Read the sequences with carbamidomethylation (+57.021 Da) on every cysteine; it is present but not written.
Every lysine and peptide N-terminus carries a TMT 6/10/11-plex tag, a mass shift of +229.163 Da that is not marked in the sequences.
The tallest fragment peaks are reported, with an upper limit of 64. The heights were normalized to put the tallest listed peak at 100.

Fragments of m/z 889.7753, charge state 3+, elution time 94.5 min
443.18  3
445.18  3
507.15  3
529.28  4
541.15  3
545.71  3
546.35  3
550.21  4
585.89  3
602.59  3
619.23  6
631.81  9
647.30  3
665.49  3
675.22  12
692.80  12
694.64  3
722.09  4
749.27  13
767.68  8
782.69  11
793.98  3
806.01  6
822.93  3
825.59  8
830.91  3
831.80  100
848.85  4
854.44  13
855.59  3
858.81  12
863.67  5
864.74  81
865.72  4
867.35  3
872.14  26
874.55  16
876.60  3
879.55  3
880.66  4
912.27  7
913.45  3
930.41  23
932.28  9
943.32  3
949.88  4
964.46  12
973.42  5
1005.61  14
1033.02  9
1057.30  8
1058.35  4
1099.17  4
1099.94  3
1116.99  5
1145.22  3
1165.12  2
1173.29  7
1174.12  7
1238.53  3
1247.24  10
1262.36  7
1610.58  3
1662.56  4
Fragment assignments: y6 (665.49) | y10 (1005.61) | b3 (507.15) | b10 2+ (631.81) | b13 2+ (767.68) | b14 2+ (831.80) | b15 2+ (880.66) | b20 2+ (1116.99) | b22 2+ (1247.24) | y5-H2O (546.35) | y6-H2O (647.30) | b14-H2O 2+ (822.93) | b17-H2O 2+ (964.46)
Plausible peptides:
#1 YGGPPPDSVYSGQQPSVGTEIFVG, fairly confident
Mods: only the fixed ones | Elemental formula: C118[13C]4H180N27[15N]O39 | Precursor error: -1.0 ppm | Cleavages seen: 8 of 23 | Protein match: Heterogeneous nuclear ribonucleoprotein Q (Syncrip, Q7TMK9) | Protein positions: 144-167 | Taxon: Mus musculus

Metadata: Origin (species): Mus musculus. Digestion enzyme: trypsin. Precursors were fragmented using CID. Fragments were measured at unit resolution, so match them within 0.5 m/z.